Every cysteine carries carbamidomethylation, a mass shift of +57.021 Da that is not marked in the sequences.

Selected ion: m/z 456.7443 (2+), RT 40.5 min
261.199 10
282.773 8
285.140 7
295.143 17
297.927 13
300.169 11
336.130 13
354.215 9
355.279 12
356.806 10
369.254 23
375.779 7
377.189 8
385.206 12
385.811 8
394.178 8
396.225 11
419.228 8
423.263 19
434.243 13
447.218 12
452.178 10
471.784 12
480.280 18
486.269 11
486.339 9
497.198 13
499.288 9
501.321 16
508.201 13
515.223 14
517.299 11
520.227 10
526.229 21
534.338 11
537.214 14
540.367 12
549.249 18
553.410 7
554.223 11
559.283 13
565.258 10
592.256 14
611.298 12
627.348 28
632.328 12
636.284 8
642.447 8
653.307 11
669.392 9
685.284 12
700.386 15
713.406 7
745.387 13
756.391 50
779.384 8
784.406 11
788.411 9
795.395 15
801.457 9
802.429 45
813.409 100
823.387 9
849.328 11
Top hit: VGEFGYLK
ID confidence: 0.98
Close rivals: none
Mods: none | Monoisotopic mass: 911.4753 Da | Explained intensity: 26% | Observed mass: 911.474 Da
Peak identities:
261.199 10 ?
282.773 8 ?
285.140 7 ?
295.143 17 ?
297.927 13 ?
300.169 11 ?
336.130 13 ?
354.215 9 ?
355.279 12 ?
356.806 10 ?
369.254 23 ?
375.779 7 ?
377.189 8 ?
385.206 12 ?
385.811 8 ?
394.178 8 ?
396.225 11 ?
419.228 8 ?
423.263 19 y3
434.243 13 ?
447.218 12 ?
452.178 10 ?
471.784 12 ?
480.280 18 y4
486.269 11 ?
486.339 9 ?
497.198 13 internal EFGY
499.288 9 ?
501.321 16 ?
508.201 13 ?
515.223 14 ?
517.299 11 ?
520.227 10 ?
526.229 21 ?
534.338 11 ?
537.214 14 ?
540.367 12 ?
549.249 18 ?
553.410 7 ?
554.223 11 ?
559.283 13 ?
565.258 10 ?
592.256 14 ?
611.298 12 ?
627.348 28 y5
632.328 12 ?
636.284 8 ?
642.447 8 ?
653.307 11 ?
669.392 9 ?
685.284 12 ?
700.386 15 ?
713.406 7 ?
745.387 13 ?
756.391 50 y6
779.384 8 ?
784.406 11 ?
788.411 9 ?
795.395 15 y7-H2O
801.457 9 ?
802.429 45 ?
813.409 100 y7
823.387 9 ?
849.328 11 ?

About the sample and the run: Protease used: trypsin. Spectra were acquired on timsTOF Pro.